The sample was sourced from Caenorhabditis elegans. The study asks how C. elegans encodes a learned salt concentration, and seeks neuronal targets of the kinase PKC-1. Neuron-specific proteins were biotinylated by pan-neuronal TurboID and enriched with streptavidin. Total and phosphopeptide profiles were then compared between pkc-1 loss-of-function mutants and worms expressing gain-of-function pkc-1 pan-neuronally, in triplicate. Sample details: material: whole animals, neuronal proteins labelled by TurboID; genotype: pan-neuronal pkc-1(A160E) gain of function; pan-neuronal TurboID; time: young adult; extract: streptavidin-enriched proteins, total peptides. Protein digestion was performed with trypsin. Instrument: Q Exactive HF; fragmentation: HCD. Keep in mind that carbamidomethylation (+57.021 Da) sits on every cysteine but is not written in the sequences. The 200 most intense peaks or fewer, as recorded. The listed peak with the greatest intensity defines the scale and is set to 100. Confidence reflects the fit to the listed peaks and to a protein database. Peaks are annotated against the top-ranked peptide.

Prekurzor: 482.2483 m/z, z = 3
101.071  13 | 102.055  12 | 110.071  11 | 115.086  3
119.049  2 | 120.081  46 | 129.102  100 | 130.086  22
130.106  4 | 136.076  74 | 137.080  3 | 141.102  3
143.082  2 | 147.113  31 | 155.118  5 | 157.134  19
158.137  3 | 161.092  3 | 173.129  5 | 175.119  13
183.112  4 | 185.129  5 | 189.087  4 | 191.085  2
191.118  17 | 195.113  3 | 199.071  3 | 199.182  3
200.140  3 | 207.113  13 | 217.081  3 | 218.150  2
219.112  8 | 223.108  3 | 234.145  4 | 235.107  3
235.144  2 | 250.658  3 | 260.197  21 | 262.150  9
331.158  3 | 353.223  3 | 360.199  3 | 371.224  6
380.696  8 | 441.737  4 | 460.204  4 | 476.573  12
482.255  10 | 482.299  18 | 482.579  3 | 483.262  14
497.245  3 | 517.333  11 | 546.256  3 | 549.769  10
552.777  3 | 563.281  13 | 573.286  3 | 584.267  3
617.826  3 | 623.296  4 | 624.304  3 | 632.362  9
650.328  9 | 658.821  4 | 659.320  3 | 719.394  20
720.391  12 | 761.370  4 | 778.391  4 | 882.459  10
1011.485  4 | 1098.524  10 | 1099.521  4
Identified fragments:
147.113 → y1
260.197 → y2
517.333 → y4
632.362 → y5
719.394 → y6
360.199 → y6++
882.459 → y7
441.737 → y7++
1011.485 → y8
1098.524 → y9
549.769 → y9++
623.296 → y10++
658.821 → y11++
200.140 → b2
563.281 → b5
129.102 → y1-H2O
130.086 → y1-NH3
371.224 → y3-H2O
250.658 → y4-NH3++
497.245 → y8-H2O++
183.112 → b2-NH3
546.256 → b5-NH3
584.267 → b10-H2O++
476.573 → precursor-NH3+++
189.087 → int(SE-CO)
191.118 → int(AF-CO)
199.071 → int(SE-H2O)
207.113 → int(FS-CO)
217.081 → int(SE)
219.112 → int(AF)
235.107 → int(FS)
331.158 → int(SDK)
460.204 → int(SDKE)
102.055 → Imm-E
120.081 → Imm-F
136.076 → Imm-Y
130.106 → y1-H2O iso1
137.080 → Imm-Y iso1
659.320 → y11++ iso1
720.391 → y6 iso1
1099.521 → y9 iso1
Proposed peptide: KAFSEYSDKELK (prob. 99%)
Mods: none | Mass error: -1.0 ppm | Bonds covered: 10 of 11 | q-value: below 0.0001